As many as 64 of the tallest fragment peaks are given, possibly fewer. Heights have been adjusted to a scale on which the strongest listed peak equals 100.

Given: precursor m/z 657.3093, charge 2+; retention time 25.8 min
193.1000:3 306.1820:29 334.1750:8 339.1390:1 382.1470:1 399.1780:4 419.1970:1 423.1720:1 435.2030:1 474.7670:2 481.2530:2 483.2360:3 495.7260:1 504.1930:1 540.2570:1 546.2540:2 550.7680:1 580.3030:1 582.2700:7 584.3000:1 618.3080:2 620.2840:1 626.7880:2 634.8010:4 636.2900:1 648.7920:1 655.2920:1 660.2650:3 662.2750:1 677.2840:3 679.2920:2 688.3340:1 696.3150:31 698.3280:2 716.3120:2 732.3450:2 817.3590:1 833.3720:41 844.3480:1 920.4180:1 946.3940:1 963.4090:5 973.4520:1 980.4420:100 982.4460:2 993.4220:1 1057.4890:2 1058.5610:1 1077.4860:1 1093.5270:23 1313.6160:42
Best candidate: (+57.02)-YIFHNFMER
Match confidence: moderate
Matched peaks:
193.1000 → a1
306.1820 → a2
334.1750 → b2
399.1780 → int(FHN)
435.2030 → y3
481.2530 → b3
582.2700 → y4
618.3080 → b4
648.7920 → parent-NH3++
679.2920 → y5-NH3
696.3150 → y5
732.3450 → b5
833.3720 → y6
963.4090 → y7-NH3
980.4420 → y7
993.4220 → b7-NH3
1093.5270 → y8
1313.6160 → parent

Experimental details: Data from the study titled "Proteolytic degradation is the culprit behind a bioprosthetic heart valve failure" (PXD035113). The sample comes from Homo sapiens. The study asks which factors drive structural valve deterioration of bioprosthetic heart valves fixed with ethylene glycol diglycidyl ether (EGDE) instead of glutaraldehyde. Proteomes of EGDE-treated bioprosthetic valves explanted because of structural valve deterioration were compared with native aortic valves excised for calcific aortic valve disease. Digested with trypsin. The mass spectrometer was maXis.